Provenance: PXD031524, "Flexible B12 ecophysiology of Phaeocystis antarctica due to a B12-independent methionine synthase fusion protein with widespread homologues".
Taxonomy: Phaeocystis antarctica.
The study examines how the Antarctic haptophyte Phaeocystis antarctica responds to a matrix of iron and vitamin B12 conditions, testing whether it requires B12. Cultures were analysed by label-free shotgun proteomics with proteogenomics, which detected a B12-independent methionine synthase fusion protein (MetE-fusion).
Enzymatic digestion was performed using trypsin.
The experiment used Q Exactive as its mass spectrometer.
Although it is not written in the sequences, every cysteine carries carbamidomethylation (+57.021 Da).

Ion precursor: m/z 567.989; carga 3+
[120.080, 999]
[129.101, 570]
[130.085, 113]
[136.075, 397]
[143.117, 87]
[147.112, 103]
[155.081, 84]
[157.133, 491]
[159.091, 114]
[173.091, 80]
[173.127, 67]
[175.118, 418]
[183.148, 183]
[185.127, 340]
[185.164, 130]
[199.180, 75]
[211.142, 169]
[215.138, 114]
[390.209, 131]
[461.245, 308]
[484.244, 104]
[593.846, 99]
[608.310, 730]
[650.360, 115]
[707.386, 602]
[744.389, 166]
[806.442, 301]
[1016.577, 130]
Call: ALESTLAPIVVFATNR - near certain, 99%
PTMs: none | Elemental formula: C77H128N20O23 | Calculated monoisotopic mass: 1700.9461 Da | Bonds covered: 8 of 15 | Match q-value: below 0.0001 | Protein: RuvB-like helicase (PANT1444_LOCUS12995, A0A7S0HSJ1) | Location: 38-53 | Measured neutral mass: 1700.945 Da | Residues the ladder does not order: A1-L2, E3-A7, P8-I9, T14-N15
Interpreted peaks:
Imm-F: 120.08
internal AT-18: 155.08
a2: 157.13
internal AT: 173.09
y1: 175.12
internal PI-28: 183.15
b2: 185.13
internal PI: 211.14
internal TL: 215.14
y3: 390.21
y4: 461.25
b5-18: 484.24
y5: 608.31
y6: 707.39
y7: 806.44
y9: 1016.58